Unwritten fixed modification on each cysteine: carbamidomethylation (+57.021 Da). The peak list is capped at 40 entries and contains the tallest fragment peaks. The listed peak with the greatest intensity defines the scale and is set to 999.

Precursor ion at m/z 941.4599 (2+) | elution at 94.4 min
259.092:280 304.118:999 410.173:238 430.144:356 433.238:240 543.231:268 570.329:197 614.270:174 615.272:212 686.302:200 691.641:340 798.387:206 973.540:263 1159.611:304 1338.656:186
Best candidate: FFDANQWADILQASGAK
Assignment confidence: very likely, 90%
Could also be: none close
PTMs: none; Theoretical neutral mass: 1880.9057 Da; Residues the ladder does not order: F1-D3, A4-Q6, A8-Q12, A13-K17
Assignments:
y5	433.238
y10	973.540
y11	1159.611
b3	410.173

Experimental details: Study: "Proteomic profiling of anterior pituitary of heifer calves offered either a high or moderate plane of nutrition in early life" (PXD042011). Sample origin: Bos taurus. Recorded for this sample: material: anterior pituitary; treatment: high plane of nutrition; time: 21 weeks of age. The sample was digested using trypsin. The measurements used Q Exactive HF as the mass spectrometer and HCD for fragmentation.